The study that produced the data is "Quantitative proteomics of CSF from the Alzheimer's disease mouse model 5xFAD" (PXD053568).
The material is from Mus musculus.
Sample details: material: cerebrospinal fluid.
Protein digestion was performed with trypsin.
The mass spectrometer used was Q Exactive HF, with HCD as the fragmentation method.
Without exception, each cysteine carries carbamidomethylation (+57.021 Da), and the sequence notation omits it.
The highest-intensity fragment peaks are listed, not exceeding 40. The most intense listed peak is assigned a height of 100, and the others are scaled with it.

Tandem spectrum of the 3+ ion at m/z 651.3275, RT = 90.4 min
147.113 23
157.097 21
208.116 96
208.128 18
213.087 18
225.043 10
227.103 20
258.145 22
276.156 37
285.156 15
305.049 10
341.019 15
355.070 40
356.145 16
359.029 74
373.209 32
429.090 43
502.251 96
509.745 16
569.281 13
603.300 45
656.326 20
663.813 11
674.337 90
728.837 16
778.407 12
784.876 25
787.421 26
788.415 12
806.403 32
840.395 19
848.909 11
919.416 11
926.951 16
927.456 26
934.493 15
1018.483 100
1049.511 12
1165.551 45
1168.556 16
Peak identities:
y1: 147.11
b2: 157.10
int. PE: 227.10
y2-H2O: 258.15
y2: 276.16
int. GVQ: 285.16
int. PEE: 356.15
y4: 502.25
y5: 603.30
y6-H2O: 656.33
y12++: 663.81
y6: 674.34
y14++: 784.88
y7: 787.42
y15-NH3++: 840.40
y15++: 848.91
y17++: 926.95
y17++ isotope: 927.46
y8: 934.49
b10: 1018.48
b11: 1165.55
y10: 1168.56
Putative peptide: VGVQLEASPDFLATPEEK, carrying a sodium ion in place of a proton (+21.982 Da) at an undetermined site (90%)
Species: Mus musculus